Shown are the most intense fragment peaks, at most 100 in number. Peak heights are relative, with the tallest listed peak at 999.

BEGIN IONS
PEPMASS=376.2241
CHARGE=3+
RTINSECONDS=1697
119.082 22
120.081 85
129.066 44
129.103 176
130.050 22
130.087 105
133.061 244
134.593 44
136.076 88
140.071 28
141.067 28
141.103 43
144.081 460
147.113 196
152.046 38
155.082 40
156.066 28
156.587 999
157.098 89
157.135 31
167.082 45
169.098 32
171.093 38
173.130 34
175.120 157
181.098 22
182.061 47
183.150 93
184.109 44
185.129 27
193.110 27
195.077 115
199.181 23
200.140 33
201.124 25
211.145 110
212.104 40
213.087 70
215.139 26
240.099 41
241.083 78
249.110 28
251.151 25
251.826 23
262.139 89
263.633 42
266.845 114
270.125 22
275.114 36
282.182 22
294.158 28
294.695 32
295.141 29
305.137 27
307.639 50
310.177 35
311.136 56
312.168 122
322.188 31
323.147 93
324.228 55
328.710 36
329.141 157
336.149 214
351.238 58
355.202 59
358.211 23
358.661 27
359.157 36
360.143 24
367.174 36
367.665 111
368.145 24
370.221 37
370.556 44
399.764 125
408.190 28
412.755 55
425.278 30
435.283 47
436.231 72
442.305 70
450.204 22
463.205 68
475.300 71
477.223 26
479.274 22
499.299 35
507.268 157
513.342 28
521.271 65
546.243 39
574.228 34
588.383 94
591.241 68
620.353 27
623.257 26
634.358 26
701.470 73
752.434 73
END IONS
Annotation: 175.120 = y1 | 266.845 = y7+++ | 294.695 = y5++ | 311.136 = b3-H2O | 351.238 = y6++ | 370.221 = parent-H2O+++ | 370.556 = parent-H2O+++ iso1 | 399.764 = y7++ | 408.190 = b4-H2O | 521.271 = b5-H2O | 588.383 = y5 | 701.470 = y6
Possible sequences:
- AEQPLVSVKR	probable, 90%
Modified residues: none
Molecular formula: C49H87N15O15
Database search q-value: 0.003
Organism: Chlamydomonas reinhardtii
Measured neutral mass: 1125.650 Da
Residues whose order the peaks leave open: A1-Q3, V6-K9

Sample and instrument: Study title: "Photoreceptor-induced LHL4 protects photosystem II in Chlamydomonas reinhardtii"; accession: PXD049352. This sample is of Chlamydomonas reinhardtii origin. Proteins were proteolysed with trypsin. Instrument for these spectra: Orbitrap Exploris 480.